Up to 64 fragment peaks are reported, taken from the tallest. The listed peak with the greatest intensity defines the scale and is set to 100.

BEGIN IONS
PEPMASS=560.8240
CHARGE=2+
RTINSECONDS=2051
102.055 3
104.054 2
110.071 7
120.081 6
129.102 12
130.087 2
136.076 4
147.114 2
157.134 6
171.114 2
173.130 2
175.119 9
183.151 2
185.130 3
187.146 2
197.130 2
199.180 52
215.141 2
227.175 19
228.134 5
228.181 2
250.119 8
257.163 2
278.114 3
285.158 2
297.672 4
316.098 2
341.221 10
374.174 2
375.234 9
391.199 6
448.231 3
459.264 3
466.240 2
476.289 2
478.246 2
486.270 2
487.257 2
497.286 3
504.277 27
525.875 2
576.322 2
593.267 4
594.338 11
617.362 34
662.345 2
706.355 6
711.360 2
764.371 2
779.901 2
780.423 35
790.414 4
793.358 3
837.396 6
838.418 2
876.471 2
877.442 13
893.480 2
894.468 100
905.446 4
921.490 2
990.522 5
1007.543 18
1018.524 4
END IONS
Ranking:
1. LLNYLESLR: high, 99%
Modified residues: none
Calculated mass: 1119.6288 Da
Precursor mass error: +4.1 ppm
Cleavages seen: 7 of 8
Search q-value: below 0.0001
Taxon: Akkermansia muciniphila
Measured neutral mass: 1119.633 Da
Peak assignments: imm(E) = 102.055 | imm(Y) = 136.076 | y1 = 175.119 | a2 = 199.180 | b2 = 227.175 | internal LN = 228.134 | b2 isotope = 228.181 | internal NY-CO = 250.119 | internal NY = 278.114 | b3 = 341.221 | y3 = 375.234 | internal LNY = 391.199 | b4-H2O = 486.270 | b4-NH3 = 487.257 | b4 = 504.277 | b5 = 617.362 | y6 = 780.423 | y7-H2O = 876.471 | y7-NH3 = 877.442 | y7 = 894.468 | y8-NH3 = 990.522 | y8 = 1007.543

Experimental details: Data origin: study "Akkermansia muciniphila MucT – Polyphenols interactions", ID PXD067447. Species: Akkermansia muciniphila ATCC BAA-835. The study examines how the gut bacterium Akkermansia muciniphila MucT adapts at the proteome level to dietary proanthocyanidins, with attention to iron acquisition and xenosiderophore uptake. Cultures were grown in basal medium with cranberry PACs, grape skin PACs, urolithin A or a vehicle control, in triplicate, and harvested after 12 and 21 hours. The protein sample was treated with trypsin for digestion. Spectra from Orbitrap Exploris 480, fragmentation method HCD.